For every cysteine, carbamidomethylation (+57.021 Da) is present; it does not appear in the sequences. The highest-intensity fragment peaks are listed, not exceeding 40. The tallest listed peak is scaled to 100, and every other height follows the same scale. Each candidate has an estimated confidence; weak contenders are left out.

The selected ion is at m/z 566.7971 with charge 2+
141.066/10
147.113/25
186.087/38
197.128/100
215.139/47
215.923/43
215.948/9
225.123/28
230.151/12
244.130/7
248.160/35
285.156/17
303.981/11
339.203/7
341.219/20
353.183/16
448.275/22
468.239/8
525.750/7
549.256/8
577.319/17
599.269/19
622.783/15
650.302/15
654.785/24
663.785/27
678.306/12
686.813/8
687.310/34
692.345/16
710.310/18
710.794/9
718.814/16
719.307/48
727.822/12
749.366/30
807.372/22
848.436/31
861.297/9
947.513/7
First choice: ANVVVTGEESK (prob. 0.99)
Modifications: none; Molecular formula: C47H81N13O19; Theoretical neutral mass: 1131.5772 Da; Share of listed intensity explained: 20%; Cleavages seen: 6 of 10; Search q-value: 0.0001; Stretches of unproven order: A1-N2, G7-S10
Matched peaks: 147.113 is y1, 186.087 is b2, 285.156 is b3, 549.256 is y5, 650.302 is y6, 749.366 is y7, 848.436 is y8, 947.513 is y9
Further peaks fit a co-eluting peptide: ELQEM[+15.9949]DKDDESLTK/3 at m/z 566.26, with 248.160 is y2, 448.275 is y4, 577.319 is y5, 692.345 is y6, 807.372 is y7

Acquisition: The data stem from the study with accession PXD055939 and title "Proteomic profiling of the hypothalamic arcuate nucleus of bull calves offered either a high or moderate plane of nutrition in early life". The sample was prepared from Bos taurus. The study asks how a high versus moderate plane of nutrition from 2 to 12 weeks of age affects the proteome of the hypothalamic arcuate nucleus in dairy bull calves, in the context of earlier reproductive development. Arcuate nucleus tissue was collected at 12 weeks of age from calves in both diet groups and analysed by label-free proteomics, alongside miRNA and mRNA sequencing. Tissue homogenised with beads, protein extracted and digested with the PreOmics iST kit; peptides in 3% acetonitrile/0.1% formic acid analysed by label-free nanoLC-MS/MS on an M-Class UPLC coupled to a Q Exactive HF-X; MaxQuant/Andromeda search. Recorded for this sample: material: hypothalamic arcuate nucleus. Digestion of the proteins employed trypsin. These are HCD spectra.